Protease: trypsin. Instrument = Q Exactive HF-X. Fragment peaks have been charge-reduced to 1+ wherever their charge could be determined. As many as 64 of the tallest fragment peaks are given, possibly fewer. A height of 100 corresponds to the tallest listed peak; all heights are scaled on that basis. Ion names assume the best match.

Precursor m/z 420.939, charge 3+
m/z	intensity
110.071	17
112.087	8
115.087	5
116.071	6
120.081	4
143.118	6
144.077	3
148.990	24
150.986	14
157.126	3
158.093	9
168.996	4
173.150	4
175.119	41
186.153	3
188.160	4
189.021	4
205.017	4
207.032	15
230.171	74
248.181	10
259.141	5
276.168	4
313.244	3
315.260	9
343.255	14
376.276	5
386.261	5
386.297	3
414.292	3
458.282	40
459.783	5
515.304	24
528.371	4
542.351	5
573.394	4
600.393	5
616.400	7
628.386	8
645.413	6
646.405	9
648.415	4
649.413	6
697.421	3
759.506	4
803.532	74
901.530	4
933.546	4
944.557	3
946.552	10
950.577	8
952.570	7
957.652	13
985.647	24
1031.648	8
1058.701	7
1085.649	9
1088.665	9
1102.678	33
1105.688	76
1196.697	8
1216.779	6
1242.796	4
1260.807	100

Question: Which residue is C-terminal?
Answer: Arginine (R).

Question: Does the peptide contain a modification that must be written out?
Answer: Yes. To report: a TMT 6/10/11-plex tag on the N-terminus and a TMT 6/10/11-plex tag on K5.

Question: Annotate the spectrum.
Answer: 175.119 y1+, 276.168 y2+, 803.532 y5+, 459.783 y6++, 343.255 b1+, 458.282 b2+, 515.304 b3+, 628.386 b4+, 985.647 b5+, 158.093 y1-NH3+, 259.141 y2-NH3+, 616.400 y3-NH3+, 901.530 y6-NH3+, 315.260 a1+, 600.393 a4+, 957.652 a5+, 1260.807 p+, 528.371 int GIK[+229.1629], 112.087 immonium R-NH3, 230.171 tag ion

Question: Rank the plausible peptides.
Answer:
1. [+229.1629]-LDGIK[+229.1629]TR | 99%